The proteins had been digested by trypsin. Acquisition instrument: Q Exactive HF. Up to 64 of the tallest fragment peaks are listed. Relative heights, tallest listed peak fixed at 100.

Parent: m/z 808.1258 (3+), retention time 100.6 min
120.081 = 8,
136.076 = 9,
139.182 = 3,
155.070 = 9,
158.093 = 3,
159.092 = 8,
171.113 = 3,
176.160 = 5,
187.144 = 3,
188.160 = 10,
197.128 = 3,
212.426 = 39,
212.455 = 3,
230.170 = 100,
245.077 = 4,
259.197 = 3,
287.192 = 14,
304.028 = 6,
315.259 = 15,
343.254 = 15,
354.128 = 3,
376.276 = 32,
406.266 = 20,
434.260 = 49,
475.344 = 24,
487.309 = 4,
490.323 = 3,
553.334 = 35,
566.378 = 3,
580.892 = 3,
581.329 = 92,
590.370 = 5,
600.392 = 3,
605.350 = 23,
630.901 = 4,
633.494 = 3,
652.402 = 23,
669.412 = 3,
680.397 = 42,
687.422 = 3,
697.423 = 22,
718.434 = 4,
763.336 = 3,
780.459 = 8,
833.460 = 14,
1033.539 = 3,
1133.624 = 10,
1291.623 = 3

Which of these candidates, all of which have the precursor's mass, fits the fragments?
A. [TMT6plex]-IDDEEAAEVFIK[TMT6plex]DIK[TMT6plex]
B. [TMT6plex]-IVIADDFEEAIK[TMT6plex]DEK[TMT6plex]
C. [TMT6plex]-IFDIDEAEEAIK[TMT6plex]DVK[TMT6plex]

C; [TMT6plex]-IFDIDEAEEAIK[TMT6plex]DVK[TMT6plex]. In terms of matched b and y ions, the counts are 2 for A, 2 for B and 12 for C.

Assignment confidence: 99%
Fragment ions: {"Imm-F": 120.08, "tag ion": 230.17, "a1": 315.26, "b1": 343.25, "y1": 376.28, "y2": 475.34, "b2": 490.32, "y6++": 566.38, "y3": 590.37, "b3": 605.35, "y7++": 630.90, "b4": 718.43, "b5": 833.46, "b7": 1033.54, "b9": 1291.62}